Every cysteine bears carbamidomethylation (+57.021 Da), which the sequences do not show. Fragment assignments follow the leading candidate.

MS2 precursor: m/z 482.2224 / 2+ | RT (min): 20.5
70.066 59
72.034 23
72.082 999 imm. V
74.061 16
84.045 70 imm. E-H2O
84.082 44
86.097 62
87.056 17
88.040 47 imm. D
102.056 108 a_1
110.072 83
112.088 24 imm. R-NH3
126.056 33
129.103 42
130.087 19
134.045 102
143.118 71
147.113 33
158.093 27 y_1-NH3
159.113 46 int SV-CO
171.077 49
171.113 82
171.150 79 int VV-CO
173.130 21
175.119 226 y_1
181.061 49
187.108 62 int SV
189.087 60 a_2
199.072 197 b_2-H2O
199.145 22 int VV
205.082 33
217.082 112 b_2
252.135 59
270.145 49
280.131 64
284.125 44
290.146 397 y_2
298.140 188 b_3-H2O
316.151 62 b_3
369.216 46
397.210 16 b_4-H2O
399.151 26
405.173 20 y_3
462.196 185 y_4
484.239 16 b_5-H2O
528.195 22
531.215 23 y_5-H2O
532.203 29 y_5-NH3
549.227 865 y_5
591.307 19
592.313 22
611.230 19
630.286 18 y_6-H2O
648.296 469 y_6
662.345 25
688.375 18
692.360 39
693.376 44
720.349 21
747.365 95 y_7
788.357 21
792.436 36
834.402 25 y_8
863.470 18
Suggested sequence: ESVVSGDDR
Confidence: 99%
Calculated monoisotopic mass: 962.4305 Da; Bonds covered: 8 of 8; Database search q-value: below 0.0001; Source protein: Microtubule-associated protein 1B (Map1b, P14873); Protein's organism: Mus musculus; Precursor neutral mass: 962.430 Da

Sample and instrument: Species: Mus musculus. Experimental condition: material: whole brain; genotype: wild type (Grb2 fl/fl control). For digestion, trypsin was used. MS instrument: Q Exactive Plus | fragmentation: HCD.